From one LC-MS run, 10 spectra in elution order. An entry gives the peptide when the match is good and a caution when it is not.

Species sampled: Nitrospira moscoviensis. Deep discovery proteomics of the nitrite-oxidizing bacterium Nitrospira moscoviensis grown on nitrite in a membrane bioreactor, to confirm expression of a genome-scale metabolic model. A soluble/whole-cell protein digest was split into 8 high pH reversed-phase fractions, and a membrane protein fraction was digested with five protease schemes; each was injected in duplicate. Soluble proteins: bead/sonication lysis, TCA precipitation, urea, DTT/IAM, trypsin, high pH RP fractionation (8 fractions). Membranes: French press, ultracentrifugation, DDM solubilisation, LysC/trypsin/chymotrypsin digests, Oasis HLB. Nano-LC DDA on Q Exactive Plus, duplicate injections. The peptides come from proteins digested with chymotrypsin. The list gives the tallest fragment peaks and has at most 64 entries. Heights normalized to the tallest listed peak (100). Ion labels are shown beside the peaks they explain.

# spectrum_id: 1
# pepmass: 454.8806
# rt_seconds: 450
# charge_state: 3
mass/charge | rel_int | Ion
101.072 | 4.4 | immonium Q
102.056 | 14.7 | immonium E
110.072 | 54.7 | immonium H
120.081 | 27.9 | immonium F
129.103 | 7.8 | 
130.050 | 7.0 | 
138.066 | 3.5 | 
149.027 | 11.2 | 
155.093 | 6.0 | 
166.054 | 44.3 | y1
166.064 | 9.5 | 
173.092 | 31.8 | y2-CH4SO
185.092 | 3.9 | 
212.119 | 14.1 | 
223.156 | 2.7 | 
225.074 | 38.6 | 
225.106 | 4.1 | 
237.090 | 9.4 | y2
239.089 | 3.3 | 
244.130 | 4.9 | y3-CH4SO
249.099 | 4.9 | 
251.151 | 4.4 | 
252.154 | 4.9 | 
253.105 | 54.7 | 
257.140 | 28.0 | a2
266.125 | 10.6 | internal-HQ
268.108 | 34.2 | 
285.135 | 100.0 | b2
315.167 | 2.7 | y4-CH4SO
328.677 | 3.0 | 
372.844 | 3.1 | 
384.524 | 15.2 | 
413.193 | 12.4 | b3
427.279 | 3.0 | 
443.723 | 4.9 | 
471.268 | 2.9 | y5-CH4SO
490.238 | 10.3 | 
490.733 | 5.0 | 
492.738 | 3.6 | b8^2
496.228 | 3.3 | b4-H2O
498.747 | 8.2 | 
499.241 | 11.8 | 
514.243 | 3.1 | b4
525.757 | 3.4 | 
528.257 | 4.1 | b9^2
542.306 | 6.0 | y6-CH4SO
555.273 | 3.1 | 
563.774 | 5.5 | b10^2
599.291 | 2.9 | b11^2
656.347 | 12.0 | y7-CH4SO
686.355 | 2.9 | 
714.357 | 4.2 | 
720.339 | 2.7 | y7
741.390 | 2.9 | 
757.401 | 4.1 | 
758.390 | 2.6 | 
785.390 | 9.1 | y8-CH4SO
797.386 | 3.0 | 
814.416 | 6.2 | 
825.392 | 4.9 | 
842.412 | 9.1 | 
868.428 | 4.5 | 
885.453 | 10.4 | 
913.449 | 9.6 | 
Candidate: FHQTENARAAAM[Oxidation] - near certain, 99%
Precursor error: +3.9 ppm

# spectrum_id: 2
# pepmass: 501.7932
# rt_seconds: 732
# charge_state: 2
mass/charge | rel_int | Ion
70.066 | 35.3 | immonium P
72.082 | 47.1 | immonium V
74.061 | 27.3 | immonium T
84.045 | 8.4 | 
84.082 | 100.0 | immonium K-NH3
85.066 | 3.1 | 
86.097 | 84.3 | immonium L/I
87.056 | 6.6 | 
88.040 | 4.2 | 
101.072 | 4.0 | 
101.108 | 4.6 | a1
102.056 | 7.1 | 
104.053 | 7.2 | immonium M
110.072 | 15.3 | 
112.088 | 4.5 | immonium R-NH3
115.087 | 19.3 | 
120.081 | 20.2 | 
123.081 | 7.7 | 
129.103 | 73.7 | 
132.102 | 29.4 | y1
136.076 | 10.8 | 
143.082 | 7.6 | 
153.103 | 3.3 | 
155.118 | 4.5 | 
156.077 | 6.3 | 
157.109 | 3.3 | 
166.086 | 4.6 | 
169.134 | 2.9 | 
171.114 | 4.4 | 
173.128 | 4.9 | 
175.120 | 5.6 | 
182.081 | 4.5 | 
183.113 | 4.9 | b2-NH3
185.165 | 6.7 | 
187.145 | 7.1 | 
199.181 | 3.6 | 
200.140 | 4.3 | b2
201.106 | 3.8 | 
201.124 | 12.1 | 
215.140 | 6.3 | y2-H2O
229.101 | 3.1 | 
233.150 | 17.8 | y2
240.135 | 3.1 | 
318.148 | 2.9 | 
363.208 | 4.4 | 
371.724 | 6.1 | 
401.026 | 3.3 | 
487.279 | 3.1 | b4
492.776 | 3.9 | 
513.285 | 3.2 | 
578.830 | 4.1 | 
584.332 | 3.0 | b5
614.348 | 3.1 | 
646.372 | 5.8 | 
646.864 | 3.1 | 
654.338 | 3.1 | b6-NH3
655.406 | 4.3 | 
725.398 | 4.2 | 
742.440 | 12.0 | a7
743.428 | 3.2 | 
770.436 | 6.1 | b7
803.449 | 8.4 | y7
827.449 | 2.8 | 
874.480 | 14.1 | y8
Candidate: KAMRPSVTL - near certain, 99%
Precursor error: +2.7 ppm

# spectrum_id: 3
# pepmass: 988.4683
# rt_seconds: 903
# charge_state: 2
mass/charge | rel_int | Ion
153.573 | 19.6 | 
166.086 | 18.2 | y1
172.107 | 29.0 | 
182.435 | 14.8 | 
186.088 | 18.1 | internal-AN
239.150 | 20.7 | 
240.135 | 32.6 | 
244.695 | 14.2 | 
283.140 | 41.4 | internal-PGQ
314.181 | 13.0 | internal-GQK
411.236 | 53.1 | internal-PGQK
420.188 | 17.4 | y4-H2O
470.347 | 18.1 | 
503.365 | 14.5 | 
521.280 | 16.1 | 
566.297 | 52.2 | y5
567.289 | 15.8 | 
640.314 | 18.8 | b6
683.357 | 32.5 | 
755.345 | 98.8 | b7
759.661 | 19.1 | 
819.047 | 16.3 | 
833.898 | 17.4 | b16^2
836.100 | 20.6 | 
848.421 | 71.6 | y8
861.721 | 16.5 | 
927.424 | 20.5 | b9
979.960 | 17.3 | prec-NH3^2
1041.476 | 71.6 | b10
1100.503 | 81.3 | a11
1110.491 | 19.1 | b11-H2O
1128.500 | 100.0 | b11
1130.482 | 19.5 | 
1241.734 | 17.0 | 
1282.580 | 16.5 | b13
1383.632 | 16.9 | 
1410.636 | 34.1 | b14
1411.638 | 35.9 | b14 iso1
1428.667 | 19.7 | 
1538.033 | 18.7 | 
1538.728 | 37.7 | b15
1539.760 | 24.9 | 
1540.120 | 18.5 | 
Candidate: [Formyl]-VGARNNDTANSPGQKQGSF - likely, 65%; else another sequence or form - long shot, 35%

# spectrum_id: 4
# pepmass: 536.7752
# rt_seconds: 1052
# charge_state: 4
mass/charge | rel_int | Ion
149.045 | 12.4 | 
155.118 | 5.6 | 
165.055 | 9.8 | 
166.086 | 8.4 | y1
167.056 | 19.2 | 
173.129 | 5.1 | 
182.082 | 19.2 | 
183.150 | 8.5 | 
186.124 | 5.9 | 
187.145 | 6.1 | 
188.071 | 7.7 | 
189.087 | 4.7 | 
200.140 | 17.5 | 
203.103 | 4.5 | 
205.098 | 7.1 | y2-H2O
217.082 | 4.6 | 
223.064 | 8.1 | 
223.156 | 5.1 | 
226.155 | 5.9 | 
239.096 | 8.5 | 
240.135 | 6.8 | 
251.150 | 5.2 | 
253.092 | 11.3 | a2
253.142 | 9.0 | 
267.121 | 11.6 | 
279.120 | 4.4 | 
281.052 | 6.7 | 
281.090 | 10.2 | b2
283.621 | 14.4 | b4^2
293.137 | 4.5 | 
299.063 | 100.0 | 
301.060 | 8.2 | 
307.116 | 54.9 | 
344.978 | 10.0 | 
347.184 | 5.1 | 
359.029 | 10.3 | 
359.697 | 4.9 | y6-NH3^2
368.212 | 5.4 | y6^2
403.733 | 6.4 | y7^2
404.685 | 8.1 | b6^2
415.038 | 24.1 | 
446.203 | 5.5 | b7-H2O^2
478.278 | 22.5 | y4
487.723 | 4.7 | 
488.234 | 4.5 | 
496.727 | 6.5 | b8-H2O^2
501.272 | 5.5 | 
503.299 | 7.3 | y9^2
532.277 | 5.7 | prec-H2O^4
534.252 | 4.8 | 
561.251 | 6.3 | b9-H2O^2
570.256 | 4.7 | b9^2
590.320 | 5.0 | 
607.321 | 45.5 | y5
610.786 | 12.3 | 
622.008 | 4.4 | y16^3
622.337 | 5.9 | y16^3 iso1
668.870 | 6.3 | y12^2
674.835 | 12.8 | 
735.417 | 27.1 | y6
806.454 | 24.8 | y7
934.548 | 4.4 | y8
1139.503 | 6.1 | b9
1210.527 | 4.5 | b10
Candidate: [Formyl]-DHERIETTEAKAKEVRGF - very likely, 85%; else another sequence or form - long shot, 15%
Precursor error: +2.7 ppm

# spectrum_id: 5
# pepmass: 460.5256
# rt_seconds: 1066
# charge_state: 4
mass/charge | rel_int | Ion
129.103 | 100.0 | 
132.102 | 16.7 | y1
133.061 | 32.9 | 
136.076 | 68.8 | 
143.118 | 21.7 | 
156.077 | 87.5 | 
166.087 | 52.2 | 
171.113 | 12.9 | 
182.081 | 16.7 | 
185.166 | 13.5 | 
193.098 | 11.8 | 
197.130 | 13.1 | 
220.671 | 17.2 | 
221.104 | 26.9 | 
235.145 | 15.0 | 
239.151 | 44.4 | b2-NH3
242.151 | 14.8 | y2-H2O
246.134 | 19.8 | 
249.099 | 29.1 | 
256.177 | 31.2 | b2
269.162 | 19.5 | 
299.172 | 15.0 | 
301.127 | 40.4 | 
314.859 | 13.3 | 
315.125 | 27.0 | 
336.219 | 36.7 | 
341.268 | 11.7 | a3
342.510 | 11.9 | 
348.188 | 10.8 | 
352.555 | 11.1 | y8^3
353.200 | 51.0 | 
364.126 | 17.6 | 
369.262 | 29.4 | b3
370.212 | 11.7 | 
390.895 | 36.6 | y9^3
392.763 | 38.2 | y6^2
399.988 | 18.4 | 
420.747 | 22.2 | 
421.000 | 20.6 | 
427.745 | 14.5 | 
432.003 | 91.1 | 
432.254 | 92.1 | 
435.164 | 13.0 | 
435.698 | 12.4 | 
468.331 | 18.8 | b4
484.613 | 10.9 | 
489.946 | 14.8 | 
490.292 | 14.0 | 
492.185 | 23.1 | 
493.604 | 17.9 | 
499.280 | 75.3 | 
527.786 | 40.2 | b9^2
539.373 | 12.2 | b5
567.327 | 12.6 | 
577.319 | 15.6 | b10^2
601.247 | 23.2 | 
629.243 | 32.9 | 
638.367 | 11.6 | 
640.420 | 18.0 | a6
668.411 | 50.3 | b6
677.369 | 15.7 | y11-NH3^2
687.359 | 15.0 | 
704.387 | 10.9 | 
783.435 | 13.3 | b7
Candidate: VRIVAEDRDVIRRQL as its M+1 isotope - near certain, 99%

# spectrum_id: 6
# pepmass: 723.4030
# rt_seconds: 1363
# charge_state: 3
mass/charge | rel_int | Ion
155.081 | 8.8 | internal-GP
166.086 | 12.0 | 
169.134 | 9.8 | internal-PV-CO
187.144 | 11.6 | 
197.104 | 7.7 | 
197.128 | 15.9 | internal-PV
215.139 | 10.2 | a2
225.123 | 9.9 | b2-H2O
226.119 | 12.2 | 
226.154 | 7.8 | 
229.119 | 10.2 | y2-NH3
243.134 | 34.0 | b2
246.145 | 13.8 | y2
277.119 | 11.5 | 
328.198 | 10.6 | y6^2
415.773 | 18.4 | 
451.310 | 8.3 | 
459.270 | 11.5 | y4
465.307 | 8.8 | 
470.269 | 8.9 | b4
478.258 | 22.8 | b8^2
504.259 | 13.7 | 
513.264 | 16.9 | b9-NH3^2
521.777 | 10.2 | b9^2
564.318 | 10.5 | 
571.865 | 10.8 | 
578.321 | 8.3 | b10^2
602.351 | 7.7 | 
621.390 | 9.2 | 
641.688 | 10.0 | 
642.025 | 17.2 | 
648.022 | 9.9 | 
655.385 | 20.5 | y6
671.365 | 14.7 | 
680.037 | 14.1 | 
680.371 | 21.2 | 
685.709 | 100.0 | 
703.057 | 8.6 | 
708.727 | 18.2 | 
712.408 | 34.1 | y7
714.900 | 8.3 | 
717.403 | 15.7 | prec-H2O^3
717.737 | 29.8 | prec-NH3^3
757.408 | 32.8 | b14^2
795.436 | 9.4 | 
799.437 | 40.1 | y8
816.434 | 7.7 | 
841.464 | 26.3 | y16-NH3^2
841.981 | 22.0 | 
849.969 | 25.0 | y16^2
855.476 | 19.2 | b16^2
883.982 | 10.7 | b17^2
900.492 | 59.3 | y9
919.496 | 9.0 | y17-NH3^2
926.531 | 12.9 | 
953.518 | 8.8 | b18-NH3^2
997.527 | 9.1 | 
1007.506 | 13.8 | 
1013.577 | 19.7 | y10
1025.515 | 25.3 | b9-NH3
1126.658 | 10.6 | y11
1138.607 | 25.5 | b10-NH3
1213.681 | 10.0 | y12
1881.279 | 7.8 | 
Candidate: [Formyl]-TLARSNQRSLITSGPVGRNL - very likely, 85%; else another sequence or form - long shot, 15%
Precursor error: +2.3 ppm

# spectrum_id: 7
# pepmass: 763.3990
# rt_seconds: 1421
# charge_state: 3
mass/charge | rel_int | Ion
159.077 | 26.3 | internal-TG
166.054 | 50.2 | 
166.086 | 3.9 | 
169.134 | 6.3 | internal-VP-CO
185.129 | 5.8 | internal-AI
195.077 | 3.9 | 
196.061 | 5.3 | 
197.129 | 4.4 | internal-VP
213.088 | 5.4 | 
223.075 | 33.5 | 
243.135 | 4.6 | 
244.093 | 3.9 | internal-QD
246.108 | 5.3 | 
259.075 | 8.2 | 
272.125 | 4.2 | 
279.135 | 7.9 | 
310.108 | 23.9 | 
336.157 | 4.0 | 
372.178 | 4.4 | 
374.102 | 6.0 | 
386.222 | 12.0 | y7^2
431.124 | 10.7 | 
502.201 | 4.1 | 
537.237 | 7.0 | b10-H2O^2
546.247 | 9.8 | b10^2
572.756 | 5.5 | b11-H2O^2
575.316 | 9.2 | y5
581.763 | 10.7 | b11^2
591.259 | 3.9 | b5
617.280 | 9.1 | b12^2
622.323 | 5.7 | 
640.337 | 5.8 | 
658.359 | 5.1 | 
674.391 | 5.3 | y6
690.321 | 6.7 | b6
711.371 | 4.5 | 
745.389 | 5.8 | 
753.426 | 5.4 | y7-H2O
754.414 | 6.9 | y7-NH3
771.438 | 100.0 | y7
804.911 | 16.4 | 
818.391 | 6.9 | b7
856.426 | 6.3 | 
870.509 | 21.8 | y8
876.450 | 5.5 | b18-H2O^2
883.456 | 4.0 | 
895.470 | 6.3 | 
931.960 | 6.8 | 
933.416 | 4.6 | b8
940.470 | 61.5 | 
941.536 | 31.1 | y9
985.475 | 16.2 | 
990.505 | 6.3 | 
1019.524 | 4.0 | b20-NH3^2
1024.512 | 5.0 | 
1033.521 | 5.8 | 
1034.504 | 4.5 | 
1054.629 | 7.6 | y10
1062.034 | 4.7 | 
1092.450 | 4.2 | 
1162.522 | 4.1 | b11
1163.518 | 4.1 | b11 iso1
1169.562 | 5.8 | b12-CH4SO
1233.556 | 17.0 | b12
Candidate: TRGM[Oxidation]EVQDTGAAIAVPVGRETL as its M+1 isotope - near certain, 99%

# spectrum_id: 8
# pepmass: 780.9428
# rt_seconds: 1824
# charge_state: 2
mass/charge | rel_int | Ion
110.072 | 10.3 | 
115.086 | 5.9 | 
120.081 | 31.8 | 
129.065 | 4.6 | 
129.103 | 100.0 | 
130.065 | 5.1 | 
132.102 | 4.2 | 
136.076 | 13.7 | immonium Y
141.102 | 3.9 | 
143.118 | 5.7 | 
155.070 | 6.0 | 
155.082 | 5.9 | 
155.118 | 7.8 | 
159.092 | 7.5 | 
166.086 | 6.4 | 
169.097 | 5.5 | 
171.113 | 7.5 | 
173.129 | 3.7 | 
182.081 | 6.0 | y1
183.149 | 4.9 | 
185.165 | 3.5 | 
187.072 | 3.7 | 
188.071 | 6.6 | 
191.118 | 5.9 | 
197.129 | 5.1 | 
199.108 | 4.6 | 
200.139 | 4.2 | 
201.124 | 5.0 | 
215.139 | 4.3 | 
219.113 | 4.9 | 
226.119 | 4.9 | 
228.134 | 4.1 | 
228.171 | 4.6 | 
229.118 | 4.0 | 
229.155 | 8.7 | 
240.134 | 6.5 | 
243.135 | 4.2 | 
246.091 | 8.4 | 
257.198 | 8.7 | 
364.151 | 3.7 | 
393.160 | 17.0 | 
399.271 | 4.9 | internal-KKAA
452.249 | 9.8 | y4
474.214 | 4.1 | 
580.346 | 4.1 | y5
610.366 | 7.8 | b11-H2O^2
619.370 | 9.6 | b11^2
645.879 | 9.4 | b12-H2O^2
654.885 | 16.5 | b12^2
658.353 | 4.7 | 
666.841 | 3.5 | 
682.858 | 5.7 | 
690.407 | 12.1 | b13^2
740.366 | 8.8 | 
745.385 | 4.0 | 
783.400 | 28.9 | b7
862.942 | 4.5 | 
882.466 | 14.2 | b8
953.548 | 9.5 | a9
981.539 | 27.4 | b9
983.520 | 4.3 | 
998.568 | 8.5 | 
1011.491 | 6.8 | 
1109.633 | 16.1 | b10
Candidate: [Formyl]-ALREAVDVVKKAAY - toss-up, 60%; else another sequence or form - toss-up, 40%

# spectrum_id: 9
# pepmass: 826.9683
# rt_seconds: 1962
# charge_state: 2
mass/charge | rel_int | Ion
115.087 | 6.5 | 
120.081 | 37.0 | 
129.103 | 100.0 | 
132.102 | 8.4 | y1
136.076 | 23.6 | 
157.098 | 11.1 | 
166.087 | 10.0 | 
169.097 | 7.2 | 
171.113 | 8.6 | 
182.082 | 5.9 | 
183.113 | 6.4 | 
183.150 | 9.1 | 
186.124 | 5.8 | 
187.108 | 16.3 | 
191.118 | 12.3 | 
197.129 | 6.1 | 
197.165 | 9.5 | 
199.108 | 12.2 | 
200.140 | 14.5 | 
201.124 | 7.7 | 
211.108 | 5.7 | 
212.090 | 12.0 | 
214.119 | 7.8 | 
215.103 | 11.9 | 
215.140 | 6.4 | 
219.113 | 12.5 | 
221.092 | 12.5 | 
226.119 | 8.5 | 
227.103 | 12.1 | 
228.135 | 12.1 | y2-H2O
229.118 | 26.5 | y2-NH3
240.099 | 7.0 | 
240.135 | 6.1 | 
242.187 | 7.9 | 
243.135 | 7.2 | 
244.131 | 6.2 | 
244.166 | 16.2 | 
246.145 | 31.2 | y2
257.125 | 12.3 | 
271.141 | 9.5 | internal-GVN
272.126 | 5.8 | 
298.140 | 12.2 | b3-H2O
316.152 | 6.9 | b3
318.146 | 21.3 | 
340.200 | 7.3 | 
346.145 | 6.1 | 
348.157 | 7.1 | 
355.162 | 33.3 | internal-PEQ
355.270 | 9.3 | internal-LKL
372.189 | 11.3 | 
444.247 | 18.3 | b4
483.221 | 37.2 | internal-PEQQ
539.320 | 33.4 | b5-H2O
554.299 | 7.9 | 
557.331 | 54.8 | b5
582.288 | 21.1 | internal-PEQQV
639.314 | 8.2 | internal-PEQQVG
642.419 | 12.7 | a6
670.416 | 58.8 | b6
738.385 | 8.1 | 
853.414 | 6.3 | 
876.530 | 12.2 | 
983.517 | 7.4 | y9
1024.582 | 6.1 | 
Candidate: DSLKLIPEQQVGVNI - near certain, 99%
Precursor error: +4.6 ppm

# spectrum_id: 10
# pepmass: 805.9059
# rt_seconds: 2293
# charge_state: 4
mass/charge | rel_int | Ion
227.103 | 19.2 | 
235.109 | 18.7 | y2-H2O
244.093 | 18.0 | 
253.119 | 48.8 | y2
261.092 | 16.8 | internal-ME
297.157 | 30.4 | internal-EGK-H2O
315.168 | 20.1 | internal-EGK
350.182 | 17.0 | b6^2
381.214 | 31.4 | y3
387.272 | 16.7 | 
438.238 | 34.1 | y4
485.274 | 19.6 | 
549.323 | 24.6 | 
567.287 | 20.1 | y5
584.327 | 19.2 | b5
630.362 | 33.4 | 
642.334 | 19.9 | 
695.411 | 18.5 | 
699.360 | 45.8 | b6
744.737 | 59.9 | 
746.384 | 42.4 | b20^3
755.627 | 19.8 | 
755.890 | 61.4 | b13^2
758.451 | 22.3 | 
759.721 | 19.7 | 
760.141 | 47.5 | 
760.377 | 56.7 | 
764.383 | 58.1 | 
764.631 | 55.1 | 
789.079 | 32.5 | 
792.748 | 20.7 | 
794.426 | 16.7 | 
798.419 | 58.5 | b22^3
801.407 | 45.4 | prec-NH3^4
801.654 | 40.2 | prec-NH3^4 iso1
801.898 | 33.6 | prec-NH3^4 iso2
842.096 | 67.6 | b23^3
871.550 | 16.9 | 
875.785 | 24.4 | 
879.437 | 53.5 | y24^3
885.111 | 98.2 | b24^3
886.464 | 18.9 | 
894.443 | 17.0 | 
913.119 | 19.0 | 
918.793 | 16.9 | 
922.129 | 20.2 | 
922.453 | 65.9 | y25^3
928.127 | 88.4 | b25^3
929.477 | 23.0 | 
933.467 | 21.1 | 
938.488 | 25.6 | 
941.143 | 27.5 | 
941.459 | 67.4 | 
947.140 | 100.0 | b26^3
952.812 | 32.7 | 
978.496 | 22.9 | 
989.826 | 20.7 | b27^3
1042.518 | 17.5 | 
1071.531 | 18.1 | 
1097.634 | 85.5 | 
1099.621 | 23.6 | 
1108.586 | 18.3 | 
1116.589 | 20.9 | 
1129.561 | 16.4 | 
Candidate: ARRAEDNLRELADRAGEALEGVMEEGKSF as its M+1 isotope - very likely, 90%